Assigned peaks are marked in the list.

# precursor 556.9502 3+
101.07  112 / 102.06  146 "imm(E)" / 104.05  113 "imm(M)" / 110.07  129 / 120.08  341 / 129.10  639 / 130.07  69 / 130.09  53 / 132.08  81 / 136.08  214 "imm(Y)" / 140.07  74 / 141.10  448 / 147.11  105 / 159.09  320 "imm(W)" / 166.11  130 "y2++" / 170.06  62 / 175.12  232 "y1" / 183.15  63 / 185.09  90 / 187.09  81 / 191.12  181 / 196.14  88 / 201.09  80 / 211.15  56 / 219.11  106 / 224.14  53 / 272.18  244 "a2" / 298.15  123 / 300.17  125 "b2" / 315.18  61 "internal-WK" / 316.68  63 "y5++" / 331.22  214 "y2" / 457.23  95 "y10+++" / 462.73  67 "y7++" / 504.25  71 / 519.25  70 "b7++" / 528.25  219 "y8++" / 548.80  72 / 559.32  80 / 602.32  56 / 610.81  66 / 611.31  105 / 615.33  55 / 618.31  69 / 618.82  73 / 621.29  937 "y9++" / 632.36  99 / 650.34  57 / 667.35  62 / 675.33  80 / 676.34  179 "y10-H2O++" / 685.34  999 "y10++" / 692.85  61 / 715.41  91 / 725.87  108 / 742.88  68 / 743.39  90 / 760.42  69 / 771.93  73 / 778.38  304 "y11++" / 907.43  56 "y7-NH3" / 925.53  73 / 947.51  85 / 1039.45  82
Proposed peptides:
* LWKWMYEVSDRR, probability 0.99
Mods: none
Calculated mass: 1667.8242 Da
Explained intensity: 50%
Bonds covered: 8 of 11
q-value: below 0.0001
Observed mass: 1667.829 Da
Order not fixed by the main ion series: Y6-E7, V8-D10

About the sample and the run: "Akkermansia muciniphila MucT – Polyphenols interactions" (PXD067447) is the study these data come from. The sample analysed here came from Akkermansia muciniphila ATCC BAA-835. Conditions of this sample: strain: MucT (ATCC BAA-835); material: cells; medium: basal medium; treatment: vehicle control; time: 12 h. The enzyme used for digestion was trypsin. Acquisition: HCD on Orbitrap Exploris 480.